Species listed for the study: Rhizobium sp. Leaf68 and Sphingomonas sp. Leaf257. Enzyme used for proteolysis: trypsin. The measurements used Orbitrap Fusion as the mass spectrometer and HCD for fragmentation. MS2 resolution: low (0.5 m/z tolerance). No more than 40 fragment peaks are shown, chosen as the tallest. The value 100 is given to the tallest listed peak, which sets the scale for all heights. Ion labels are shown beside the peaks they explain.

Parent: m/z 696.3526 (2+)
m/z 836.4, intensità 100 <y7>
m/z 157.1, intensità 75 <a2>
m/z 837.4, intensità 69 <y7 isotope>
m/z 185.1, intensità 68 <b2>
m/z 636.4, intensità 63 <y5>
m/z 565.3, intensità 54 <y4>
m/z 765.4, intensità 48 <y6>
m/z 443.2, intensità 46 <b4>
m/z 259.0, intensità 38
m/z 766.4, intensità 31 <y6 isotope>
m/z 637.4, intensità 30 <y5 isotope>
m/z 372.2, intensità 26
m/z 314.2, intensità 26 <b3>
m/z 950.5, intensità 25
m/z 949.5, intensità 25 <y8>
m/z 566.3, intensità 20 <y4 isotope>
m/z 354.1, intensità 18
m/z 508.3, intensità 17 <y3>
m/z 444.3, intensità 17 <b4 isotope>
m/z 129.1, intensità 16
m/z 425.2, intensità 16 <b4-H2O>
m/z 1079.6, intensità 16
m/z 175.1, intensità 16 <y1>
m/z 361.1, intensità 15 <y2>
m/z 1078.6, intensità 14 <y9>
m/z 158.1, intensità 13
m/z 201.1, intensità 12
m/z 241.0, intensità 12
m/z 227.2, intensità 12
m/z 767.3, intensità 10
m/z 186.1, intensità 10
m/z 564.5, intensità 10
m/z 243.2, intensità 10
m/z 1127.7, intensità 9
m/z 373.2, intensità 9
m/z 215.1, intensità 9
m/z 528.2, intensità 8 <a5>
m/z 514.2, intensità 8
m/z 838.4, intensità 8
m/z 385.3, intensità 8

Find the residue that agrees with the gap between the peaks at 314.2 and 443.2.
Observed 129.0, residue mass 129.0, matched to glutamate (E).

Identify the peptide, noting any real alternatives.
ALEEIAEAGFWR - 99%

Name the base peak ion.
The identity of the m/z 836.4 peak is y7: the last 7 residues (AEAGFWR), charge 1+.

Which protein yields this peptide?
RNA methyltransferase (NS258_03320, A0A147JBH4, Sphingomonas sanguinis), residues 166 to 177; number of other genes with the same peptide: 4.

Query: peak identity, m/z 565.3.
Assignment for m/z 565.3: y4, i.e. the last 4 residues (GFWR), charge 1+.

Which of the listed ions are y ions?
y1, y2, y3, y4, y5, y6, y7, y8 and y9.